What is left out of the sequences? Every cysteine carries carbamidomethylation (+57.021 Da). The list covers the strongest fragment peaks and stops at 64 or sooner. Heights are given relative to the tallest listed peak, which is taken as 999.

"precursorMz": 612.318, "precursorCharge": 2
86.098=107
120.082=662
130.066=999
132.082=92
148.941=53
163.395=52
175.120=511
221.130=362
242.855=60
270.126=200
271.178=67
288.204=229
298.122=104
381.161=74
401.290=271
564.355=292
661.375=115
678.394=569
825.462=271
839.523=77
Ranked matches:
* [-17.0265]-QWTFNYILR, probability 99%
Chemical formula: C60H82N14O14
Monoisotopic mass: 1222.6135 Da
Matched intensity: 67%
Cleavages seen: 7 of 8
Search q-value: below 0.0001
Measured neutral mass: 1222.621 Da
Fragment matches: 175.120 = y1; 288.204 = y2; 401.290 = y3; 564.355 = y4; 678.394 = y5; 825.462 = y6; 298.122 = b2; 271.178 = y2-NH3; 661.375 = y5-NH3; 381.161 = b3-H2O; 270.126 = a2; 86.098 = imm. L/I; 120.082 = imm. F

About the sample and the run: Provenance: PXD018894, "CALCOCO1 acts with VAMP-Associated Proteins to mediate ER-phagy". Sample origin: Homo sapiens. Conditions of this sample: strain: Flp-In T-REx HEK293; material: cell lysate; genotype: stable expression of EGFP-CALCOCO1; treatment: bait: EGFP-CALCOCO1; extract: GFP immunoprecipitate. Proteolysis was carried out with trypsin. Fragmentation: HCD; instrument: Q Exactive.